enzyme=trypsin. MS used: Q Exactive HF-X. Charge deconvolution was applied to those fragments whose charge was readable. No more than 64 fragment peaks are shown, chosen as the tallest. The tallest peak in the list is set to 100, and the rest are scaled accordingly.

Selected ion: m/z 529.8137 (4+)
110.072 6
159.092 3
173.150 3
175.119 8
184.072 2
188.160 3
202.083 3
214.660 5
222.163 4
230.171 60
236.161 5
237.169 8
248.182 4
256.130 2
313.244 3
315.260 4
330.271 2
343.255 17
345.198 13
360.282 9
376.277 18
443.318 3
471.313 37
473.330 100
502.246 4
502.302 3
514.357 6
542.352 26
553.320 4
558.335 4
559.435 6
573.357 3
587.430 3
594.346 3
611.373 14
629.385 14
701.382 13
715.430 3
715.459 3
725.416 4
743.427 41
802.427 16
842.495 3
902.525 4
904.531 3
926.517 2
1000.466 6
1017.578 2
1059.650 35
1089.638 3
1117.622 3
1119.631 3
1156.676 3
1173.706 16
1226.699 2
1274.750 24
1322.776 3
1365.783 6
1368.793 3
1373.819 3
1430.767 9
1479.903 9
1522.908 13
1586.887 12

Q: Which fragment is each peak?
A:
473.330  y2
230.171  whole tag
743.427  b5
471.313  b2
1059.650  y5
542.352  b3
1274.750  y7
376.277  y1
343.255  b1
1173.706  y6
629.385  b4
611.373  b4-H2O
701.382  int(NK(+229.16)ND)
237.169  y2++
514.357  a3
725.416  b5-H2O
315.260  a1
443.318  a2
1373.819  y8
715.430  a5
842.495  b6
1156.676  y6-NH3
573.357  int(TNK(+229.16))
202.083  int(SN)
926.517  b7-NH3
184.072  int(SN-H2O)

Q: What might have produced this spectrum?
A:
1) (+229.16)-LQASNVTNK(+229.16)NDPK(+229.16): secure, 99%

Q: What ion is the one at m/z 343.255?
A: The peak at m/z 343.255 is the ion b1, which here means the first residue (L), charge 1+.